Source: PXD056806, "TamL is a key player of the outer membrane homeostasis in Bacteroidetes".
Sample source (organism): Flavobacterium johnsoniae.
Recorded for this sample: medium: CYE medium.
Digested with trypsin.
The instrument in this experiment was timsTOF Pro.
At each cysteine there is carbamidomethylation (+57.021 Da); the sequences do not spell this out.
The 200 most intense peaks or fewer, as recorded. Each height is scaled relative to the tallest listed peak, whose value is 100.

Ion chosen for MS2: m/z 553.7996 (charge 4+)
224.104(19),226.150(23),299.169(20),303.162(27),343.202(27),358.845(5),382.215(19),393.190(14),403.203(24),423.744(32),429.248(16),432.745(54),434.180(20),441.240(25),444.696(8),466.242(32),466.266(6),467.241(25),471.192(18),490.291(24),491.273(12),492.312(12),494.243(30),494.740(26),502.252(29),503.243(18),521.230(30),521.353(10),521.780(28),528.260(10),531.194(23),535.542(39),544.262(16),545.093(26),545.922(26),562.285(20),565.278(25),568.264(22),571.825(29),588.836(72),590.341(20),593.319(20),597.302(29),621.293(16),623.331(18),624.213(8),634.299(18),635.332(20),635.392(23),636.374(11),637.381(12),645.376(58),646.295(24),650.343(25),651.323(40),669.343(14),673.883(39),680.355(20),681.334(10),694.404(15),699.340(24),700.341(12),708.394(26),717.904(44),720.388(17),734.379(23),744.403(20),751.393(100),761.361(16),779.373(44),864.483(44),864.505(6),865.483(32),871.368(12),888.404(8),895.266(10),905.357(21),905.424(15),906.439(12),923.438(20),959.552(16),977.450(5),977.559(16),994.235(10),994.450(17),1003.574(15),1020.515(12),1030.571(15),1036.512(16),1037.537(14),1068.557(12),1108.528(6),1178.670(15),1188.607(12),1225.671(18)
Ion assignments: 521.353 (y4), 636.374 (y5 +D), 751.393 (y6 +D), 864.483 (y7 +L), 432.745 (y7²⁺), 977.559 (y8 +L), 588.836 (y11²⁺ +AGA), 645.376 (y12²⁺ +I), 673.883 (y13²⁺ +G), 466.242 (b5), 651.323 (b7 +NA), 779.373 (b8 +Q), 923.438 (b10 +SG), 1036.512 (b11 +I), 734.379 (y6-NH3), 423.744 (y7-H2O²⁺), 959.552 (y8-H2O), 708.394 (y14-H2O²⁺), 634.299 (b7-NH3), 761.361 (b8-H2O), 905.424 (b10-H2O), 299.169 (internal GIAG), 865.483 (y7 13C)
Sequences that fit:
1) GGTIHNAQSGIAGALLDDKFVK (very high, 99%)
Precursor mass error: +2.0 ppm
Share of listed intensity explained: 36%
Backbone bonds with an ion: 11 of 21
Protein: MORN repeat protein (Fjoh_0610, A5FMC4)
Position in protein: 59-80
Taxon: Flavobacterium johnsoniae